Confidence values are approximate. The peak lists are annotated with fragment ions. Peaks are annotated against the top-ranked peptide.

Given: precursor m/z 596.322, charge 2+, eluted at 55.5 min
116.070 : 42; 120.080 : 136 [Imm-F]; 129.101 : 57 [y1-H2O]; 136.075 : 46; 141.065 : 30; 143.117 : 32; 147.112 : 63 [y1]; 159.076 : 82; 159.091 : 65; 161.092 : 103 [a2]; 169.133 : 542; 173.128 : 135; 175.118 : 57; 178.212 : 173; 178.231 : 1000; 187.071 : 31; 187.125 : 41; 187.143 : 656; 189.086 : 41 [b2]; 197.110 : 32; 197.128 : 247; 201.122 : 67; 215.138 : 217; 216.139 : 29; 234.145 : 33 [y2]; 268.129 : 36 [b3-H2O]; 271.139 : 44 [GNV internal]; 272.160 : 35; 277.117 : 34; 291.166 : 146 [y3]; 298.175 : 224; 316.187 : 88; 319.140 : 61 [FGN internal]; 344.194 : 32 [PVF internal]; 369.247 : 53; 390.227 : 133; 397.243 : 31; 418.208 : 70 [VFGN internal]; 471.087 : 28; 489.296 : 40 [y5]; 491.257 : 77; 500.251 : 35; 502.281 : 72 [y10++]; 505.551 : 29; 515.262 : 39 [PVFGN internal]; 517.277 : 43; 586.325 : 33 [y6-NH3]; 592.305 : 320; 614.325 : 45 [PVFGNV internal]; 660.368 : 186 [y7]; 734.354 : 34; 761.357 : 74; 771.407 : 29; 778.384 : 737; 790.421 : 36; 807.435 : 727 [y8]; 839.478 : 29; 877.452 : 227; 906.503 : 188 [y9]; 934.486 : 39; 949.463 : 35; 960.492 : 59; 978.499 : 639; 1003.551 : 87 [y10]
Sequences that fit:
- TSPVFGNVVGSK 99%
Modified residues: none; Chemical formula: C53H86N14O17; Matched intensity: 25%; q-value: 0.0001

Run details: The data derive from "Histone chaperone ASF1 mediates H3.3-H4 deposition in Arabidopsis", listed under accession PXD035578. In terms of species, the sample is from Arabidopsis thaliana. Sample conditions: strain: Col-0; method: IP-MS, 140 min gradient, Orbitrap. Digestion was done with trypsin. Fragmentation technique: HCD.